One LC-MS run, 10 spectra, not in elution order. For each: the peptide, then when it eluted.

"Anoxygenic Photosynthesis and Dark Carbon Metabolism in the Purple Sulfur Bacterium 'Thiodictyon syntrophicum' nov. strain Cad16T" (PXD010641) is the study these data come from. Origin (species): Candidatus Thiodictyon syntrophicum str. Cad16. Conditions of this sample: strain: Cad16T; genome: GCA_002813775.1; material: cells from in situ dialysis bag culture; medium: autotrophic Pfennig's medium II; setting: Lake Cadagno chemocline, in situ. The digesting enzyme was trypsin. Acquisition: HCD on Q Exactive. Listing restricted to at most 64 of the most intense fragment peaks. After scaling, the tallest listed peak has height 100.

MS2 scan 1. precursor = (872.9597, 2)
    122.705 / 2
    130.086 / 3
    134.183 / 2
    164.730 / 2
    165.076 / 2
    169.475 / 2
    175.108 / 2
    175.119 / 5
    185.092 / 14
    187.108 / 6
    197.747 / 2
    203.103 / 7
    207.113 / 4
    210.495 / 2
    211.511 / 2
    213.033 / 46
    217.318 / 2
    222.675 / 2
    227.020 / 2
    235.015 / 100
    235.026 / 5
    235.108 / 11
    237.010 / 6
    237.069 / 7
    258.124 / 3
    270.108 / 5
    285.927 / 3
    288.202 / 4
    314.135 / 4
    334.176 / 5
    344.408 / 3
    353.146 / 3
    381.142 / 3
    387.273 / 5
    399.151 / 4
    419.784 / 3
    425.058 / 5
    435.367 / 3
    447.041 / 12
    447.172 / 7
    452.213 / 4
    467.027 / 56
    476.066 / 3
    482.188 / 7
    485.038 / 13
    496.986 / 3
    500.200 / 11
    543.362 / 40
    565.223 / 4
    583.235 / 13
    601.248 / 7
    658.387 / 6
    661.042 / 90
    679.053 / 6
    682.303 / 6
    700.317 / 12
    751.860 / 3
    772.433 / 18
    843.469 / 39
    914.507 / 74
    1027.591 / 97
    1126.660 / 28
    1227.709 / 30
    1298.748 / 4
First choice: TTEDATVLAANDGVVLR
Posterior probability: 99%
Interpreted peaks: [(175.108, "a2"), (175.119, "y1"), (185.092, "b2-H2O"), (203.103, "b2"), (288.202, "y2"), (314.135, "b3-H2O"), (387.273, "y3"), (447.172, "b4"), (500.200, "b5-H2O"), (543.362, "y5"), (601.248, "b6-H2O"), (658.387, "y6"), (700.317, "b7-H2O"), (772.433, "y7"), (843.469, "y8"), (914.507, "y9"), (1027.591, "y10"), (1126.660, "y11"), (1227.709, "y12"), (1298.748, "y13")]
RT: 63.0 min

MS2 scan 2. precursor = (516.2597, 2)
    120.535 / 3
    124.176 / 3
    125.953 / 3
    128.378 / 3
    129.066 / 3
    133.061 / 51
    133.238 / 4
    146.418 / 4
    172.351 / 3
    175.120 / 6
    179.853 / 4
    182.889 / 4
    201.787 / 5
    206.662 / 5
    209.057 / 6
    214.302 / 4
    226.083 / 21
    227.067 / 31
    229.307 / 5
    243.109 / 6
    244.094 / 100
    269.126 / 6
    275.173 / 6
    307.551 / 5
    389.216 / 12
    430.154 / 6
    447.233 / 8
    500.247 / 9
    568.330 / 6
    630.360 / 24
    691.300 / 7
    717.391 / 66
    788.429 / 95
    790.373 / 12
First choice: DQASLQNGAK
Posterior probability: 99%
Interpreted peaks: [(129.066, "int. GA"), (226.083, "b2-H2O"), (227.067, "b2-NH3"), (243.109, "int. QN"), (244.094, "b2"), (275.173, "y3"), (389.216, "y4"), (500.247, "y5-NH3"), (630.360, "y6"), (717.391, "y7"), (788.429, "y8")]
RT: 10.9 min

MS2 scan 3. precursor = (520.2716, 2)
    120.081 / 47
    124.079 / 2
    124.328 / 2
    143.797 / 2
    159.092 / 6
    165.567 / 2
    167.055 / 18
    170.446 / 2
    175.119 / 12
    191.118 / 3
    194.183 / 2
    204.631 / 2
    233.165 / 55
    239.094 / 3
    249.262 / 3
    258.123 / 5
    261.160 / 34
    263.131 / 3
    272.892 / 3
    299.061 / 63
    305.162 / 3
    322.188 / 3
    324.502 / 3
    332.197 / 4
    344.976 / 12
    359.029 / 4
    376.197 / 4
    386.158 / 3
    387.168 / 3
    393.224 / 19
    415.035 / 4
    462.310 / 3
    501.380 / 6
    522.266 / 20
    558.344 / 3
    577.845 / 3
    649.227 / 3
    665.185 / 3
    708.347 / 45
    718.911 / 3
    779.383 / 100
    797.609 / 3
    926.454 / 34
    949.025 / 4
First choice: IFAWEAFR
Posterior probability: 99%
Interpreted peaks: [(120.081, "Imm-F"), (159.092, "Imm-W"), (175.119, "y1"), (233.165, "a2"), (258.123, "int. AW"), (261.160, "b2"), (305.162, "y2-NH3"), (322.188, "y2"), (332.197, "b3"), (376.197, "y3-NH3"), (387.168, "int. AWE"), (393.224, "y3"), (522.266, "y4"), (708.347, "y5"), (779.383, "y6"), (926.454, "y7")]
RT: 74.7 min

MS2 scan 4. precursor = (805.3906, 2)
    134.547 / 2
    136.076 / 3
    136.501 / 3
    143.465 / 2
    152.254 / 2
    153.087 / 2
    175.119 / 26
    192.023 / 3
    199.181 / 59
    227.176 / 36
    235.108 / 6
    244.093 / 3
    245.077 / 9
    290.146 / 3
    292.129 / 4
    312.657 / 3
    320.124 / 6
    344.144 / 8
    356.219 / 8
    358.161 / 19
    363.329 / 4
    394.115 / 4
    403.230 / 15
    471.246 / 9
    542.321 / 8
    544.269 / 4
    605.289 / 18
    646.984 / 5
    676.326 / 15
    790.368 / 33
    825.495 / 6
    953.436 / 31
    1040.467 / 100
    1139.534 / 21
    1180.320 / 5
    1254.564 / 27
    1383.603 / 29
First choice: LLEDVSYNASDLDR
Posterior probability: 99%
Interpreted peaks: [(136.076, "Imm-Y"), (175.119, "y1"), (199.181, "a2"), (227.176, "b2"), (245.077, "int. ED"), (290.146, "y2"), (344.144, "int. EDV"), (356.219, "b3"), (358.161, "int. LED"), (403.230, "y3"), (471.246, "b4"), (605.289, "y5"), (676.326, "y6"), (790.368, "y7"), (953.436, "y8"), (1040.467, "y9"), (1139.534, "y10"), (1254.564, "y11"), (1383.603, "y12")]
RT: 61.4 min

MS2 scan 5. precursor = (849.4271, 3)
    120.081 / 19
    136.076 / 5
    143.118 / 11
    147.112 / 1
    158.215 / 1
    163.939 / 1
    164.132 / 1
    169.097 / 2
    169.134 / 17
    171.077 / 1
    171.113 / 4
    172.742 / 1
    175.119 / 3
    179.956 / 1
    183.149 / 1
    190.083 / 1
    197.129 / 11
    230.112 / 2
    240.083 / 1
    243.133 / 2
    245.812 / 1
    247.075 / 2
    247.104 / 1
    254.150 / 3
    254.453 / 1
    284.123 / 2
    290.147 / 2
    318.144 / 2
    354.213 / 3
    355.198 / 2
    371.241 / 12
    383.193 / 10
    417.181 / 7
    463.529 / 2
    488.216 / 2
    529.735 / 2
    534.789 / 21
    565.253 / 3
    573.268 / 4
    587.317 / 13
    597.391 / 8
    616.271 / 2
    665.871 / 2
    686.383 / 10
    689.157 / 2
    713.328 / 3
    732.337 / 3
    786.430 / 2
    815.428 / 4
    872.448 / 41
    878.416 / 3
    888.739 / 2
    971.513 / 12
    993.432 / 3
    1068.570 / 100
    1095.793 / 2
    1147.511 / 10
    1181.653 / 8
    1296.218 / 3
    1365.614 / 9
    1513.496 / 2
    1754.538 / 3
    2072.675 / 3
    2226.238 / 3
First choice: GIMDPAFEQSAFALPVGEVSEPVR
Posterior probability: 99%
Interpreted peaks: [(120.081, "Imm-F"), (143.118, "a2"), (169.097, "int. PA"), (169.134, "int. PV-CO"), (171.113, "b2"), (175.119, "y1"), (197.129, "int. PV"), (247.075, "int. MD"), (254.150, "int. PVG"), (284.123, "int. DPA"), (354.213, "y3-NH3"), (371.241, "y3"), (383.193, "int. PVGE"), (417.181, "b4"), (534.789, "y10 2+"), (573.268, "int. PAFEQ"), (587.317, "y5"), (686.383, "y6"), (732.337, "b7"), (815.428, "y7"), (872.448, "y8"), (971.513, "y9"), (1068.570, "y10"), (1147.511, "b11"), (1181.653, "y11"), (1365.614, "b13")]
RT: 93.5 min

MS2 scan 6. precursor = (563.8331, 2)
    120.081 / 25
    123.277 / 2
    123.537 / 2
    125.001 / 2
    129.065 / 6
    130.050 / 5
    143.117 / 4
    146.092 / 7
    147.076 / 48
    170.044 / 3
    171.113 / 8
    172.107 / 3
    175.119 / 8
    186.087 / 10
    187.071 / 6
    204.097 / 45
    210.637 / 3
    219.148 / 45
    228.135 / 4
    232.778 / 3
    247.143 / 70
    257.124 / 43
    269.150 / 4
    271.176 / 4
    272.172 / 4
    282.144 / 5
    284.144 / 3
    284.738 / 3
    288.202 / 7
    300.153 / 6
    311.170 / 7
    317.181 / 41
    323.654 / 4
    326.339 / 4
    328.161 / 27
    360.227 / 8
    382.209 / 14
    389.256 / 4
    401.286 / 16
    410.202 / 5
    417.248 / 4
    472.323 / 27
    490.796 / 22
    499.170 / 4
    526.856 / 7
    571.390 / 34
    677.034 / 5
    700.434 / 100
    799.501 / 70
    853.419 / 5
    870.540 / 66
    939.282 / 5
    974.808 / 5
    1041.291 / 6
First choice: AGQAVEVAILR
Posterior probability: 99%
Interpreted peaks: [(129.065, "b2"), (143.117, "int. AV-CO"), (171.113, "int. AV"), (175.119, "y1"), (186.087, "int. GQ"), (257.124, "b3"), (271.176, "y2-NH3"), (282.144, "int. AVE-H2O"), (288.202, "y2"), (300.153, "int. AVE"), (328.161, "b4"), (401.286, "y3"), (410.202, "b5-NH3"), (472.323, "y4"), (490.796, "y9-H2O 2+"), (571.390, "y5"), (700.434, "y6"), (799.501, "y7"), (870.540, "y8")]
RT: 51.1 min

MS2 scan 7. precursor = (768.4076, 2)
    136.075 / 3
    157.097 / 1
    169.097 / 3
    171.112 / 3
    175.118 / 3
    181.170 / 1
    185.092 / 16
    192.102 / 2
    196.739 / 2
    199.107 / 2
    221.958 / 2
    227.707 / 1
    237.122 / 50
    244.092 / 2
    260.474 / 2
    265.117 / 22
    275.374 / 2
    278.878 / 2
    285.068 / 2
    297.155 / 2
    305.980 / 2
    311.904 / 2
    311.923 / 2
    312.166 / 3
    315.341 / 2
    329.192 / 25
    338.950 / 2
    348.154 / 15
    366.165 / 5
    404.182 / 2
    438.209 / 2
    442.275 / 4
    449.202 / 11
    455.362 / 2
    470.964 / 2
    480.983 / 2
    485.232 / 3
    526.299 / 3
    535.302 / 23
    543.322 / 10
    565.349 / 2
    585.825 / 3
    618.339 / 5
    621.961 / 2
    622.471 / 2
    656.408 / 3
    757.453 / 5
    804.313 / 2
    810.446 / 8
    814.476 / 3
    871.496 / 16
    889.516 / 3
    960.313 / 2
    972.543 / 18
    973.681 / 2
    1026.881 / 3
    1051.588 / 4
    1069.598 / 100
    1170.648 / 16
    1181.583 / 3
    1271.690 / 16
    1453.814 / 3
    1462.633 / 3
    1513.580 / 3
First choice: TYTTPTGGTLTLPGR
Posterior probability: 99%
Interpreted peaks: [(136.075, "Imm-Y"), (171.112, "int. TP-CO"), (175.118, "y1"), (199.107, "int. TP"), (237.122, "a2"), (265.117, "b2"), (312.166, "y3-NH3"), (329.192, "y3"), (348.154, "b3-H2O"), (366.165, "b3"), (442.275, "y4"), (449.202, "b4-H2O"), (526.299, "y5-NH3"), (535.302, "y11 2+"), (543.322, "y5"), (585.825, "y12 2+"), (656.408, "y6"), (757.453, "y7"), (814.476, "y8"), (871.496, "y9"), (972.543, "y10"), (1051.588, "y11-H2O"), (1069.598, "y11"), (1170.648, "y12"), (1271.690, "y13")]
RT: 55.8 min

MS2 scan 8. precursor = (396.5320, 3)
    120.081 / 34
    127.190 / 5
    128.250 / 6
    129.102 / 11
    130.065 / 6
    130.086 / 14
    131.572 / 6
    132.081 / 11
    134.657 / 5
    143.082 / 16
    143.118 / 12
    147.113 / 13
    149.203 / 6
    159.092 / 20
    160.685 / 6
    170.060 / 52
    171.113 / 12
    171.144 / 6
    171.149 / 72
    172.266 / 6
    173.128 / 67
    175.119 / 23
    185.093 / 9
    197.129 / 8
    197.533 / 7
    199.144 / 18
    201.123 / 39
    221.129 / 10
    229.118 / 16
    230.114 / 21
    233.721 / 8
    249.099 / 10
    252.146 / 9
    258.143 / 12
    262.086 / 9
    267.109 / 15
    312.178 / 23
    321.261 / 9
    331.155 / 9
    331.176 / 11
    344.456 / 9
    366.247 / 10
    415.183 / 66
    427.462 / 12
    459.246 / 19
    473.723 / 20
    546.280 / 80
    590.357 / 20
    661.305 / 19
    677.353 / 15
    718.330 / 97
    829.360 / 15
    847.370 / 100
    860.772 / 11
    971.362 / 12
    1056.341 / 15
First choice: AAVVEGDSFHR
Posterior probability: 99%
Interpreted peaks: [(120.081, "Imm-F"), (143.082, "b2"), (143.118, "int. AV-CO"), (171.113, "int. AV"), (171.149, "int. VV-CO"), (175.119, "y1"), (199.144, "int. VV"), (201.123, "int. VE-CO"), (229.118, "int. VE"), (312.178, "y2"), (331.155, "y5 2+"), (415.183, "y7-H2O 2+"), (459.246, "y3"), (473.723, "y8 2+"), (546.280, "y4"), (661.305, "y5"), (718.330, "y6"), (829.360, "y7-H2O"), (847.370, "y7")]
RT: 21.2 min

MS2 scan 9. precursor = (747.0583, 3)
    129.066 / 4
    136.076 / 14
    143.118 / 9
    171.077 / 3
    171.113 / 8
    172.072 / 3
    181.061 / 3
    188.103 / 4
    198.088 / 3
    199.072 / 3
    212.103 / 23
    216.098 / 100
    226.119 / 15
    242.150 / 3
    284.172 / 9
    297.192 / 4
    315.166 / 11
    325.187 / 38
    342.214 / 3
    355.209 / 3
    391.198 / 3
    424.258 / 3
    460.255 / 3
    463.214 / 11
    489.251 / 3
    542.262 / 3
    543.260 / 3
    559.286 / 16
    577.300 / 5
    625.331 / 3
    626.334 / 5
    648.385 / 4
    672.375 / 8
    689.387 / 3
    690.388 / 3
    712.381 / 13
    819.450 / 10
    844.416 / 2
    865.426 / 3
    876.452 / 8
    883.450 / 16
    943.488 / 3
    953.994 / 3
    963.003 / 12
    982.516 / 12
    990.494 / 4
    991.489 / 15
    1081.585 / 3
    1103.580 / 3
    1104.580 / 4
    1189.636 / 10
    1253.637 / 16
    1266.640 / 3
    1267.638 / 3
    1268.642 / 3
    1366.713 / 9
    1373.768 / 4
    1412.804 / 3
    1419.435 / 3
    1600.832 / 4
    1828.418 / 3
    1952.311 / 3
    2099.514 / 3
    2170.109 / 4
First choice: TNVPNIYAIGDVVGNPM[Oxidation]LAHK
Posterior probability: 99%
Interpreted peaks: [(136.076, "Imm-Y"), (143.118, "int. IG-CO"), (171.113, "int. IG"), (172.072, "int. GN"), (188.103, "a2"), (198.088, "b2-H2O"), (199.072, "b2-NH3"), (212.103, "int. PN"), (216.098, "b2"), (242.150, "int. AIG"), (284.172, "y2"), (315.166, "b3"), (325.187, "int. PNI"), (355.209, "y3"), (391.198, "int. NIY"), (424.258, "int. VPNI"), (559.286, "int. PNIYA"), (648.385, "y6-CH4SO"), (672.375, "int. PNIYAI"), (712.381, "y6"), (819.450, "y8-CH4SO"), (883.450, "y8"), (953.994, "y18-H2O 2+"), (963.003, "y18 2+"), (982.516, "y9"), (1081.585, "y10"), (1189.636, "y12-CH4SO"), (1253.637, "y12"), (1366.713, "y13"), (1600.832, "y15")]
RT: 74.2 min

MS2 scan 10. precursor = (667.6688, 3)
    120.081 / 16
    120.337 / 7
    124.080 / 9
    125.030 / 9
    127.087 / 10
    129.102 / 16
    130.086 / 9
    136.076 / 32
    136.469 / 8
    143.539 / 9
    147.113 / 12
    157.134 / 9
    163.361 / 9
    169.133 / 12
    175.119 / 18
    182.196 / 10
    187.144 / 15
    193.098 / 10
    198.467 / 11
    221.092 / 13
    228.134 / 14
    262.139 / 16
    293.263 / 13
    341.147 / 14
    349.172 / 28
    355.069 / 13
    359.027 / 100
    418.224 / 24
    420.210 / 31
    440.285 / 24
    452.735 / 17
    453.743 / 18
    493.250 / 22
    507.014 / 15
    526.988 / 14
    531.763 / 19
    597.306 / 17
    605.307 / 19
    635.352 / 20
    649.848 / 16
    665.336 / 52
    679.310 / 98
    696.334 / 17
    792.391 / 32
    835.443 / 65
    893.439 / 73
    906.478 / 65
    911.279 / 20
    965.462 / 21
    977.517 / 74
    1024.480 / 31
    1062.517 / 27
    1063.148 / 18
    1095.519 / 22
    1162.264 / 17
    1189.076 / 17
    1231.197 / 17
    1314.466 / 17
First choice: NAHGLTALGAAMTLMQASDK
Posterior probability: 99%
Interpreted peaks: [(129.102, "y1-H2O"), (130.086, "y1-NH3"), (147.113, "y1"), (262.139, "y2"), (349.172, "y3"), (418.224, "b9 2+"), (420.210, "y4"), (453.743, "b10 2+"), (493.250, "b5"), (605.307, "b13 2+"), (665.336, "b7"), (679.310, "y6"), (792.391, "y7"), (835.443, "b9"), (893.439, "y8"), (906.478, "b10"), (977.517, "b11"), (1024.480, "y9"), (1095.519, "y10")]
RT: 77.1 min